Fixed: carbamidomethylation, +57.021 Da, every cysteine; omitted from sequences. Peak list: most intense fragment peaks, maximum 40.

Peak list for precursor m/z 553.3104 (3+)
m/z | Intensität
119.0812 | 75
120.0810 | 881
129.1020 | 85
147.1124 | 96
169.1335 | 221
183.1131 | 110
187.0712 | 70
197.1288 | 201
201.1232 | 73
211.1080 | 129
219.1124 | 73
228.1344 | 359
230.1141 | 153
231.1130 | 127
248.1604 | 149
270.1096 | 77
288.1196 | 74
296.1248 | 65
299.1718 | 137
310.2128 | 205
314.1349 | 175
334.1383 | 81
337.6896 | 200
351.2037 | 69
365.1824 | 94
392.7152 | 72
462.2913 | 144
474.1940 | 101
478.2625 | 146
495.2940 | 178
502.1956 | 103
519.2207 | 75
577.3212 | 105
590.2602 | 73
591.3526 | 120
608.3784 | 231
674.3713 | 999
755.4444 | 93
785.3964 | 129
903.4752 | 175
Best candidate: LNAPVLFTQPDTLTK [99%]
Elemental formula: C76H124N18O23
Mass error: +0.4 ppm
Share of listed intensity explained: 81%
Backbone bonds with an ion: 10 of 14
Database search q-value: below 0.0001
Taxon: Bacillus subtilis
Neutral mass: 1656.909 Da
Order not fixed by the main ion series: L1-N2, P4-V5, T8-Q9, T12-L13
Ions assigned:
imm. F 120.0810
y1-H2O 129.1020
y1 147.1124
internal PV-CO 169.1335
internal PV 197.1288
b2-NH3 211.1080
b2 228.1344
internal TQ 230.1141
y2 248.1604
internal PDT-H2O 296.1248
b3 299.1718
internal PVL 310.2128
internal PDT 314.1349
y6(2+) 337.6896
y7-H2O(2+) 392.7152
y4 462.2913
b5-NH3 478.2625
b5 495.2940
y5 577.3212
b6-NH3 591.3526
b6 608.3784
y6 674.3713
b7 755.4444
y7-NH3 785.3964
y8 903.4752

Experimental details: Species in the dataset: Escherichia coli and Bacillus subtilis subsp. subtilis 6051-HGW. Recorded for this sample: strain: ATCC 6051; material: cells; medium: Bacillus minimal medium with glucose; treatment: glucose-2-13C labeling; dose: 0% 13C2 glucose (natural abundance). The sample was digested using trypsin. Acquisition details: instrument Q Exactive Plus, fragmentation HCD.